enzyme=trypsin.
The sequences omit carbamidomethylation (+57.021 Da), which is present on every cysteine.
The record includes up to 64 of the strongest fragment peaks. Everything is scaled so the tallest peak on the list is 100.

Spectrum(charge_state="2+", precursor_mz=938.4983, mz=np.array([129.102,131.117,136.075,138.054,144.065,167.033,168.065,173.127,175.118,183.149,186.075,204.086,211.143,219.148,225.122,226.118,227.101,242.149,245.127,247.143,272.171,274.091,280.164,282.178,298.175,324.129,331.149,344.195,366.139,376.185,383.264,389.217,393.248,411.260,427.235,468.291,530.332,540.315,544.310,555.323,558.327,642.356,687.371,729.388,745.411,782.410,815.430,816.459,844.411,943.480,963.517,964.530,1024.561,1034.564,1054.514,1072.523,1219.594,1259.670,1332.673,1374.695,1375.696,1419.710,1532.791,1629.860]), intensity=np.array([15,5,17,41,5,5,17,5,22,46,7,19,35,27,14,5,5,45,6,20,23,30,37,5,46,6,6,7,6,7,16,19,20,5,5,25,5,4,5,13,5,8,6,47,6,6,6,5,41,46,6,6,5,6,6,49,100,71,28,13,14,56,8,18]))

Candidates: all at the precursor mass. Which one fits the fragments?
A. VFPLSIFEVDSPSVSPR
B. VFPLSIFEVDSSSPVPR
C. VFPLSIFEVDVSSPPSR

Final answer: B, VFPLSIFEVDSSSPVPR. b and y ions matched in the spectrum: 16 for A, 18 for B and 14 for C.

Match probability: 0.99
Peak annotations:
- 175.118: y1
- 183.149: internal PL-CO
- 211.143: internal PL
- 219.148: a2
- 245.127: internal FP
- 247.143: b2
- 272.171: y2
- 280.164: internal PLS-H2O
- 298.175: internal PLS
- 344.195: b3
- 376.185: internal FEV
- 411.260: internal PLSI
- 468.291: y4
- 544.310: b5
- 555.323: y5
- 558.327: internal PLSIF
- 642.356: y6
- 687.371: internal PLSIFE
- 729.388: y7
- 815.430: y15²⁺
- 844.411: y8
- 943.480: y9
- 1054.514: y10-H2O
- 1072.523: y10
- 1219.594: y11
- 1332.673: y12
- 1419.710: y13
- 1532.791: y14
- 1629.860: y15